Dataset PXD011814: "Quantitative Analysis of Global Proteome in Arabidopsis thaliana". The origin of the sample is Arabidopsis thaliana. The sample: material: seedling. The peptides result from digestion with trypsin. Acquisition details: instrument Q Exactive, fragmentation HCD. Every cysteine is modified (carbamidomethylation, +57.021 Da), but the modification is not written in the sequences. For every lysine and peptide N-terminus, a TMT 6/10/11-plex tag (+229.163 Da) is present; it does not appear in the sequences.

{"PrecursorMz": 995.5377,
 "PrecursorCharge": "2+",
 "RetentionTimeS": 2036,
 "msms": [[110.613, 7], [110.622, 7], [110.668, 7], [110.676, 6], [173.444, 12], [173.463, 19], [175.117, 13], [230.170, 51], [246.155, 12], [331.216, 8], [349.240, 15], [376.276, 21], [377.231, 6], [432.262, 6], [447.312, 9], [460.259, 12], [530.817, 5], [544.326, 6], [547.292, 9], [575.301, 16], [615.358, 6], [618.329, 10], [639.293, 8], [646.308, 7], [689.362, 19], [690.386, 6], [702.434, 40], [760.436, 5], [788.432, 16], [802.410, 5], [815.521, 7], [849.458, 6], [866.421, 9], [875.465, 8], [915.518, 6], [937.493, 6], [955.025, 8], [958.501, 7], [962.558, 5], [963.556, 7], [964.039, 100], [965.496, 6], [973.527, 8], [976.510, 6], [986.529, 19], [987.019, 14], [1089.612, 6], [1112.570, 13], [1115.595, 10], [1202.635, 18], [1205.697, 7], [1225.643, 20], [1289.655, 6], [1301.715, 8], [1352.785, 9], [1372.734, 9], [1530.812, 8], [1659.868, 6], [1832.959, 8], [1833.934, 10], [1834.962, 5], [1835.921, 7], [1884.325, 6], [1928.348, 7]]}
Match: TESAAVSTIVNLAEEAR
Est. probability: 99%
Modifications: only the fixed ones
Elemental formula: C81[13C]4H145N22[15N]O31
Precursor mass error: +1.4 ppm
Share of listed intensity explained: 38%
Bonds covered: 12 of 16
Observed mass: 1989.061 Da
Annotated peaks:
175.117,y1
230.170,whole tag
246.155,y2
331.216,b1
432.262,a2
460.259,b2
547.292,b3
618.329,b4
689.362,b5
760.436,a6
788.432,b6
802.410,y7
875.465,b7
958.501,b8-H2O
976.510,b8
986.529,prec-H2O^2
987.019,prec-NH3^2
1089.612,b9
1115.595,y10
1202.635,y11
1301.715,y12
1372.734,y13
1530.812,y15
1659.868,y16